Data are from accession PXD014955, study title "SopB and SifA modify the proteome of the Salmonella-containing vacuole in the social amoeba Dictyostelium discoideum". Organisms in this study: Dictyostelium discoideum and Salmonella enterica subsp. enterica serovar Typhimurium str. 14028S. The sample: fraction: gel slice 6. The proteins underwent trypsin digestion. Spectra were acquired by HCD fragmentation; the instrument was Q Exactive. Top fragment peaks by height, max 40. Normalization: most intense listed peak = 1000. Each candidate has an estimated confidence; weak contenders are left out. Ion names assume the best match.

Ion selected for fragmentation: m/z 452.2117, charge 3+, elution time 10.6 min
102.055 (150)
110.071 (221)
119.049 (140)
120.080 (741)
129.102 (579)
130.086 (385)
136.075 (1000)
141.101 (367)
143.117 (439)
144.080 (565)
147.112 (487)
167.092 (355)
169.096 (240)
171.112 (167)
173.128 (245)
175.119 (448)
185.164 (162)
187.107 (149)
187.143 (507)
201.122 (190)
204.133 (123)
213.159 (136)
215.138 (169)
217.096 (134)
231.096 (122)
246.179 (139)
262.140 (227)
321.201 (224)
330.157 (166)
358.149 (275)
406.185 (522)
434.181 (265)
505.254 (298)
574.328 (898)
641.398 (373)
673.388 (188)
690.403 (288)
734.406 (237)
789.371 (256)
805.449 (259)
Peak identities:
imm(E) 102.055
imm(H) 110.071
imm(Y) 136.075
a1 167.092
y1 175.119
a2 330.157
b2 358.149
y3 406.185
y7-NH3(2+) 434.181
y4 505.254
Candidate: H[+57.0215]YISEYVAC[+57.0215]R
Confidence: very low
Other possibilities: [+57.0215]-HYISEYVAC[+57.0215]R, very low
Observed mass: 1353.613 Da